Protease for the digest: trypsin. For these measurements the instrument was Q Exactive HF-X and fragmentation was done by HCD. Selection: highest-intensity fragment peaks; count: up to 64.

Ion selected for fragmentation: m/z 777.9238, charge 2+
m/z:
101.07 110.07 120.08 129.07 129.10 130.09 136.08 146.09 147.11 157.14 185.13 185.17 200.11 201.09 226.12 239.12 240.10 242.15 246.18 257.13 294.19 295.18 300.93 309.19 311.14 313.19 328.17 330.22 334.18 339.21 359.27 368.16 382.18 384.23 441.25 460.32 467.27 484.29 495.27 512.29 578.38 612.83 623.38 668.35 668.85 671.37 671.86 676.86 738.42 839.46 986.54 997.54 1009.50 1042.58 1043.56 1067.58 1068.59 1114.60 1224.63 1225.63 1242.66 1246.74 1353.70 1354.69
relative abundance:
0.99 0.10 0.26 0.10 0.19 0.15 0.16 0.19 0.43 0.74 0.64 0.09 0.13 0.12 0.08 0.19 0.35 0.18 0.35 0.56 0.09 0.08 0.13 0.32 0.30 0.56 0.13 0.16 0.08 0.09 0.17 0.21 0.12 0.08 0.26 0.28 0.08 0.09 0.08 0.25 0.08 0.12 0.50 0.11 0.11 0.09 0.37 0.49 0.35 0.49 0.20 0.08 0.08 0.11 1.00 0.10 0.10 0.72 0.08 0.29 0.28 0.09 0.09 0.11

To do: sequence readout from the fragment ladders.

Precursor m/z = 777.9238, charge = 2+, neutral mass = 1553.833 Da.

y ladder as read from the C-terminus, with water plus a proton (19.018) as the base:
y1 147.11: +128.09 = K
y2 246.18: +99.07 = V
y3 359.27: +113.09 = L/I
y4 460.32: +101.05 = T
y5 623.38: +163.06 = Y
y6 738.42: +115.04 = maybe D
y7 839.46: +101.04 = T
y8 986.54: +147.08 = F
y9 1043.56: +57.02 = G
y10 1114.60: +71.04 = A
y11 1242.66: +128.06 = Q
Interval from the last y ion to the full peptide (MH+): 312.18 = a gap (residues unknown)

b fragments, read from the N-terminus, starting with one proton (1.007):
b2 185.13: +184.12 = a mass that would fit A + L/I
b3 313.19: +128.06 = Q
b4 441.25: +128.06 = Q
b5 512.29: +71.04 = A

Together the steps give <gap 184.12>QQAGFT<gap 115.04>YTLVK, with each open stretch written as its mass. L stands for leucine or isoleucine, which have the same mass.

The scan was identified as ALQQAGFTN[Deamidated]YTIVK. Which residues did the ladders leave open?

- AL: calculated 184.121, observed 184.12
- N[Deamidated]: calculated 115.027, observed 115.04
Whole peptide: calculated 1553.809 Da, measured 1553.833.

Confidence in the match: 0.99
Marked peaks:
1043.56	y9
101.07	imm(Q)
157.14	a2
1114.60	y10
185.13	b2
257.13	internal QQ
313.19	b3
623.38	y5
676.86	y12-H2O 2+
839.46	y7
147.11	y1
246.18	y2
738.42	y6
1225.63	y11-NH3
460.32	y4
1242.66	y11
441.25	b4
120.08	imm(F)
512.29	b5
986.54	y8
129.10	y1-H2O
242.15	internal LQ
359.27	y3
136.08	imm(Y)
130.09	y1-NH3
200.11	internal QA
328.17	internal QQA
612.83	y11-H2O 2+
129.07	internal AG
495.27	b5-NH3
1224.63	y11-H2O
295.18	b3-H2O